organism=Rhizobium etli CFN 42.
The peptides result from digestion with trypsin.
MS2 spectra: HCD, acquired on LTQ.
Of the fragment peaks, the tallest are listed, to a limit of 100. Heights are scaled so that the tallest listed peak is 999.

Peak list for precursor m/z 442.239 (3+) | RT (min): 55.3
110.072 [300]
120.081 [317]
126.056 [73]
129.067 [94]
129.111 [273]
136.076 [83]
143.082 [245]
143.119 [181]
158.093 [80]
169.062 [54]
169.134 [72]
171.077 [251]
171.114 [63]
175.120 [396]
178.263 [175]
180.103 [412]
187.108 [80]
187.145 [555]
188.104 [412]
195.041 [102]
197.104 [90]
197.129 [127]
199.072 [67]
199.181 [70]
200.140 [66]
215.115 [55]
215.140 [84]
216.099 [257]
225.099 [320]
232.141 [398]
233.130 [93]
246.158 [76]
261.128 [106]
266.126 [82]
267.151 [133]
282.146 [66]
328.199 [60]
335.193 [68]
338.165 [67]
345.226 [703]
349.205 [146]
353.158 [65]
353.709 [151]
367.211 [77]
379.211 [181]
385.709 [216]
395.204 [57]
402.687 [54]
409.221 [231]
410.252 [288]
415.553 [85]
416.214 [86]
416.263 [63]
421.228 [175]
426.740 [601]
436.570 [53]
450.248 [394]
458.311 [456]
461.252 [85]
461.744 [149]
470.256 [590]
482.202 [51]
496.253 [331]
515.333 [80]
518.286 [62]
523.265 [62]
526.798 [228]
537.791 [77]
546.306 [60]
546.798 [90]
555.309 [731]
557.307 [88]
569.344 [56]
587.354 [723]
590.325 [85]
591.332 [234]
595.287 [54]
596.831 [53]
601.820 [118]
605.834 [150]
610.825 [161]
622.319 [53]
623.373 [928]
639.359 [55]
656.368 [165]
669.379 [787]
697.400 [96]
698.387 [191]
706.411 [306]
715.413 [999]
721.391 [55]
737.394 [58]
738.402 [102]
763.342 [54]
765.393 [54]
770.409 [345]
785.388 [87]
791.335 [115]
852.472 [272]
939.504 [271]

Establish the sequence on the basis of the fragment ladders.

The precursor m/z of 442.239 at charge 3+ translates to a neutral mass of 1323.695 Da.

y ladder as read from the C-terminus, with water plus a proton (19.018) as the base:
y1 175.120: +156.102 = R
y2 232.141: +57.021 = G
y3 345.226: +113.085 = L/I
y4 458.311: +113.085 = L/I
y5 587.354: +129.043 = E
y6 715.413: +128.059 = Q
y7 852.472: +137.059 = H
y8 939.504: +87.032 = S
Subtracting the last y ion from MH+: 385.20 = residues left unassigned

Partial sequence: (385.20 Da)SHQELLGR. Leu and Ile weigh the same, so both are written L.

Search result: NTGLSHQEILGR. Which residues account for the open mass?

385.20 Da is NTGL, whose residues add up to 385.196.
Total: 1323.690 Da calculated, 1323.695 Da from the precursor.

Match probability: 0.99
Annotation: 715.413 [y6]; 555.309 [y10^2+]; 587.354 [y5]; 345.226 [y3]; 426.740 [y7^2+]; 470.256 [y8^2+]; 458.311 [y4]; 188.104 [a2]; 232.141 [y2]; 175.120 [y1]; 225.099 [internal SH]; 110.072 [immonium H]; 852.472 [y7]; 939.504 [y8]; 216.099 [b2]; 526.798 [y9^2+]; 698.387 [y6-17]; 143.119 [internal GL-28]; 605.834 [y11^2+]; 461.744 [y8-17^2+]; 349.205 [y6-18^2+]; 697.400 [y6-18]; 546.798 [y10-17^2+]; 197.104 [internal SH-28]; 461.252 [y8-18^2+]; 266.126 [internal HQ]; 158.093 [y1-17]; 199.072 [b2-17]; 353.158 [internal SHQ]; 171.114 [internal GL]; 518.286 [y9-17^2+]; 546.306 [y10-18^2+]; 328.199 [y3-17]; 395.204 [internal GLSH]; 569.344 [y5-18]; 215.115 [y2-17]; 596.831 [y11-18^2+]; 482.202 [internal SHQE]